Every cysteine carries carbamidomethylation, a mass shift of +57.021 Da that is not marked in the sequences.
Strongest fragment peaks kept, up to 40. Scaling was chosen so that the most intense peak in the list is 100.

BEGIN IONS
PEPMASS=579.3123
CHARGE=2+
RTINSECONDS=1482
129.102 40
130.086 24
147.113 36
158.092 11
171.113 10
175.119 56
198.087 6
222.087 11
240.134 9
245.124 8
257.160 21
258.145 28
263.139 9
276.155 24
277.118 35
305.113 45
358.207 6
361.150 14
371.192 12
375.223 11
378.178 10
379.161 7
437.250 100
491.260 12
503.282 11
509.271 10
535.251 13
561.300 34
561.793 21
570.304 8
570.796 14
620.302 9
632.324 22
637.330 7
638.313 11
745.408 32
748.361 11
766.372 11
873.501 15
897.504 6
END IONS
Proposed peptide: [Acetyl]-QNKLEQVEK
Confidence in the match: almost certain
Lower-ranked matches: none
Modifications: acetylation on the N-terminus; Chemical formula: C49H84N14O18; Theoretical neutral mass: 1156.6088 Da; Error: +1.1 ppm; Matched intensity: 53%; Protein: ATP synthase peripheral stalk subunit OSCP, mitochondrial (ATP5PO, P48047); Observed mass: 1156.610 Da; Order not fixed by the main ion series: Q1-N2
Ions assigned: 437.250 y7++ | 129.102 y1-H2O+ | 147.113 y1+ | 745.408 y6+ | 258.145 y2-H2O+ | 276.155 y2+ | 130.086 y1-NH3+ | 632.324 y5+ | 873.501 y7+ | 570.796 prec-NH3++ | 371.192 int. LEQ | 375.223 y3+ | 638.313 b5-NH3+ | 766.372 b6-NH3+ | 503.282 y4+ | 509.271 b4-NH3+ | 570.304 prec-H2O++ | 637.330 b5-H2O+

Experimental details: This one is from Homo sapiens. The sample: clinical group: histologically normal; time: adult; material: heart; extract: SDS-PAGE gel protein fractionation; method: gel fractionation, LTQ Orbitrap Elite; fraction: 18. The digestion used trypsin. Frag. method: HCD.